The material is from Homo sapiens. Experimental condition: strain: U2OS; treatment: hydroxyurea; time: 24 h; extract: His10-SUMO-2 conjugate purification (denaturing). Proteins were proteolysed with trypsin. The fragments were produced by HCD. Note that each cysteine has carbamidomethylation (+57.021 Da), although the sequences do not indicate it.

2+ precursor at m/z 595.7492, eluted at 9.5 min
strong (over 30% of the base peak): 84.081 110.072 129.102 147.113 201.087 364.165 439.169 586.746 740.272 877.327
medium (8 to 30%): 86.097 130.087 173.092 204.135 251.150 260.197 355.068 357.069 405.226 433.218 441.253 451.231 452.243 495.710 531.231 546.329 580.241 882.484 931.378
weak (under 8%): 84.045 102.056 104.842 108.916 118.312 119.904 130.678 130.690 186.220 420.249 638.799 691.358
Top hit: EALHCSECGK
Posterior probability: 99%
PTMs: only the fixed ones
Monoisotopic mass: 1189.4856 Da
Precursor error: -1.5 ppm
Matched intensity: 81%
Bond coverage: 8 of 9
Protein match: Zinc finger protein PLAGL2 (PLAGL2, Q9UPG8)
Residues: 125-134
Species: Homo sapiens
What each peak is: y(6) 740.272, y(7)^2 439.169, imm H 110.072, parent-18^2 586.746, imm K-17 84.081, y(1)-18 129.102, y(7) 877.327, y(3) 364.165, b(2) 201.087, y(1) 147.113, y(2) 204.135, y(5) 580.241, imm L/I 86.097, b(4) 451.231, y(8)^2 495.710, y(9)^2 531.231, b(4)-18 433.218, y(1)-17 130.087, a(2) 173.092, LH internal 251.150, imm E-18 84.045, a(1) 102.056